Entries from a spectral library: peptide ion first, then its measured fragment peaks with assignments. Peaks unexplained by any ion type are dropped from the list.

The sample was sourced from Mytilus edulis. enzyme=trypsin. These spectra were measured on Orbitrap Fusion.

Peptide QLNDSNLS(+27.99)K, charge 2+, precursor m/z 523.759
129.103[22.9] [y1-H2O]
147.113[33.9] [y1]
214.156[76.5] [a2]
224.140[25.6] [b2-H2O]
230.078[20.1] [int ND]
244.129[24.9] [y2-H2O]
262.141[54.4] [y2]
338.184[17.7] [b3-H2O]
339.167[28.0] [b3-NH3]
375.223[27.3] [y3]
453.209[29.2] [b4-H2O]
489.269[24.1] [y4]
514.756[100.0] [precursor-H2O++]
576.302[80.8] [y5]
654.288[35.5] [b6-H2O]
691.329[71.6] [y6]
805.373[95.0] [y7]
Probability: 0.90